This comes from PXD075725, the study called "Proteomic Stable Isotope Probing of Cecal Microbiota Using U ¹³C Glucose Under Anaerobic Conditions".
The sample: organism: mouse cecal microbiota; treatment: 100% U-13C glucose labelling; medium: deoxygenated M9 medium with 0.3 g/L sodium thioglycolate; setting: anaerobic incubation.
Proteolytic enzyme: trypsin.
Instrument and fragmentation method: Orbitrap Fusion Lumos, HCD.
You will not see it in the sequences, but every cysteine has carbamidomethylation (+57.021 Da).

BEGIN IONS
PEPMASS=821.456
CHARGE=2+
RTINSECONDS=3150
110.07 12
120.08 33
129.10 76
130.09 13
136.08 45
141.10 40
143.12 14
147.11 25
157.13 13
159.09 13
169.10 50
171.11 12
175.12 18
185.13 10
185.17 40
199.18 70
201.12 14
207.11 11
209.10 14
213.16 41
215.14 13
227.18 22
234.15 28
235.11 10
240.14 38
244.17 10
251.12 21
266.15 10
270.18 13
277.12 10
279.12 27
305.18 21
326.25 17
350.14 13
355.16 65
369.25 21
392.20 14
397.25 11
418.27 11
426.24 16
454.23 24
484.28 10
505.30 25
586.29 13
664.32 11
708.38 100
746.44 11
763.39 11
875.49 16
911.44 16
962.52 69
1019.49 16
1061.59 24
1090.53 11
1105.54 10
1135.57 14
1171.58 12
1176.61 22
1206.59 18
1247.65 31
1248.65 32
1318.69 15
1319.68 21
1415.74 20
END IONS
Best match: LIPAADVSEQISLASK
Certainty: 0.99
Also possible: -
Mods: none
Formula: C72H124N18O25
Theoretical neutral mass: 1640.8985 Da
Intensity explained: 52%
Bonds covered: 13 of 15
Observed mass: 1640.897 Da
Order not fixed by the main ion series: Q10-I11
Peak assignments:
129.10 y1-18
130.09 y1-17
147.11 y1
199.18 a2
227.18 b2
234.15 y2
240.14 PAA internal
305.18 y3
355.16 PAAD internal
418.27 y4
454.23 PAADV internal
505.30 y5
708.38 y14^2
746.44 y7
875.49 y8
962.52 y9
1061.59 y10
1176.61 y11
1247.65 y12
1248.65 y12 iso1
1318.69 y13
1319.68 y13 iso1
1415.74 y14